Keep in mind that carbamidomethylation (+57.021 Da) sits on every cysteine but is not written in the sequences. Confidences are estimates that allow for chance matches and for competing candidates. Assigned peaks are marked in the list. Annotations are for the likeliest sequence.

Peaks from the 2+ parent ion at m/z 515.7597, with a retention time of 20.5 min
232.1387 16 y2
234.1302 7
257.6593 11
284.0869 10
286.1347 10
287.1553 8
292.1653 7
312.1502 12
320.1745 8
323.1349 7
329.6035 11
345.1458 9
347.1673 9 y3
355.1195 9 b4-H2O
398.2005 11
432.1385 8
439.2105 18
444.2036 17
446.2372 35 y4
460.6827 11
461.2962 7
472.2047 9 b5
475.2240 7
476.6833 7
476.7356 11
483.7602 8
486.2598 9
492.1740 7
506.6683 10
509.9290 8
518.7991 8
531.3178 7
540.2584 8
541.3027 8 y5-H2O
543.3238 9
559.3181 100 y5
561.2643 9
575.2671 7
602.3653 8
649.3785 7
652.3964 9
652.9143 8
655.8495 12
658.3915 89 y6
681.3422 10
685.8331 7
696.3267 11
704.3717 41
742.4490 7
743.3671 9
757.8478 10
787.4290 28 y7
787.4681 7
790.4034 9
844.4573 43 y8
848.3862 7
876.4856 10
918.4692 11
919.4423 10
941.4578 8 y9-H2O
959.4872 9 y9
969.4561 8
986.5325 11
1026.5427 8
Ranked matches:
1. ADGEVLVDGR (99%)
Chemical formula: C42H71N13O17
Precursor mass error: -4.1 ppm
Share of listed intensity explained: 42%
Cleavages seen: 8 of 9
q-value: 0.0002
Source protein: 3-hydroxydecanoyl-[acyl-carrier-protein] dehydratase (fabA, P0A6Q4)
Position in protein: 144-153
Observed mass: 1029.505 Da
Order not fixed by the main ion series: G9-R10

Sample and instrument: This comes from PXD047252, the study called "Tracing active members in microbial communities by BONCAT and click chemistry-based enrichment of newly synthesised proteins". Organisms in this study: Saccharomyces cerevisiae and Escherichia coli str. K-12 substr. W3110. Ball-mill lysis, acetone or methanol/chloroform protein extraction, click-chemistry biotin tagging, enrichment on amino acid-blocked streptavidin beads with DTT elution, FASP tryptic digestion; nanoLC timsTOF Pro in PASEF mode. Sample conditions: extract: newly synthesised protein eluate (amino acid-blocked streptavidin beads). The protease here was trypsin. Mass spectrometer: Bruker Daltonics timsTOF series.